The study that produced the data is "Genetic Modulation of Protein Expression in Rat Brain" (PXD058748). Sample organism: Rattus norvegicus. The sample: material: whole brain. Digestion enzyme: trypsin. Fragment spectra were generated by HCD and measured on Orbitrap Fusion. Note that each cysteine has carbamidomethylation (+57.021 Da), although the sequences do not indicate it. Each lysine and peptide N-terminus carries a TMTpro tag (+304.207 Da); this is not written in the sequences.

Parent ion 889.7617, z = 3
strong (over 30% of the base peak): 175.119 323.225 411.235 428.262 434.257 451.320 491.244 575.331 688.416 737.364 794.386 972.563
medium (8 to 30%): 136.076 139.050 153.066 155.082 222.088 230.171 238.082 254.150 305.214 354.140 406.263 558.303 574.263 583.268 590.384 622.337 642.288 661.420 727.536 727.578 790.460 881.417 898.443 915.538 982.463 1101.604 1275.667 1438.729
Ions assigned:
- 136.08: Y immonium
- 155.08: internal PG
- 175.12: y1
- 254.15: internal PGV
- 305.21: whole tag
- 406.26: a1
- 411.24: y4-NH3
- 428.26: y4
- 434.26: b1
- 558.30: y5-NH3
- 575.33: y5
- 622.34: b3
- 688.42: y6
- 737.36: b4
- 794.39: b5
- 881.42: b6
- 915.54: y8
- 972.56: y9
- 1101.60: y10
- 1275.67: y12
- 1438.73: y13
Call: ESTDGSM(+15.99)NSYSSEGNLIFPGVR [0.90]
Formula: C106[13C]7H176N28[15N]2O42S
Monoisotopic mass: 2666.2455 Da
Precursor error: +6.7 ppm
Backbone bonds with an ion: 14 of 21
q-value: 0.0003
Protein match: Regulating synaptic membrane exocytosis protein 2 (Rims2, Q9JIS1)
Protein positions: 1351-1372
Protein's organism: Rattus norvegicus
Observed mass: 2666.263 Da
Stretches of unproven order: S2-T3, M7-S9, N15-L16, P19-V21